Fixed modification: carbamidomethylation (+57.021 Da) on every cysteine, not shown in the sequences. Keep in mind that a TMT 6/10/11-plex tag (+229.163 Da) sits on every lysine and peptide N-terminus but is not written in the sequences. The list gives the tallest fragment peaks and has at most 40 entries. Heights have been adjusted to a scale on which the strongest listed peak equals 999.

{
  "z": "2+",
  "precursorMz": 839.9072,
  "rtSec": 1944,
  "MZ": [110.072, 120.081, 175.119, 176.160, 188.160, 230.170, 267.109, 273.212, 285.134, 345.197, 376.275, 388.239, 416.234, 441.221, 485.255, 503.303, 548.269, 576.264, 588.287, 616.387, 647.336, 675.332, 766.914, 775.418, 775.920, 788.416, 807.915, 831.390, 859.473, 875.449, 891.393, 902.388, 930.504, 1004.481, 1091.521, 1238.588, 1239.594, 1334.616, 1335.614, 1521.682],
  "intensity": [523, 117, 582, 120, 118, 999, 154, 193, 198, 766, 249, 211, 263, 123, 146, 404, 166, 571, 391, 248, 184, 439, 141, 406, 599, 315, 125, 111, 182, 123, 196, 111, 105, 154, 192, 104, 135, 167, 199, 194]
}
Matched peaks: 175.119 [y1], 441.221 [y3], 588.287 [y4], 891.393 [y7], 1004.481 [y8], 1334.616 [y11], 345.197 [b1], 416.234 [b2], 576.264 [b3], 675.332 [b4], 788.416 [b5], 875.449 [b6], 1091.521 [b8], 1238.588 [b9], 388.239 [a2], 548.269 [a3], 647.336 [a4], 831.390 [precursor-NH3++], 267.109 [internal HE], 285.134 [internal FH], 110.072 [immonium H], 120.081 [immonium F], 230.170 [whole tag], 1239.594 [b9 13C], 1335.614 [y11 13C]
Interpretation: DACVISSEFHER (prob. 99%)
Monoisotopic mass: 1677.7984 Da
Error: +0.9 ppm
Bond coverage: 9 of 11
Measured neutral mass: 1677.800 Da

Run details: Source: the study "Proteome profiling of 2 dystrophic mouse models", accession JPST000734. Organism of origin: Mus musculus. Conditions of this sample: strain: C57BL/6 background; material: tibialis anterior muscle; health: mixed: healthy and Duchenne muscular dystrophy models; multiplexed genotypes: wild type, mdx, mdx52 (3 mice each); fraction: IEF fraction 50. The proteins were cleaved with trypsin. Data were collected with HCD fragmentation on Q Exactive.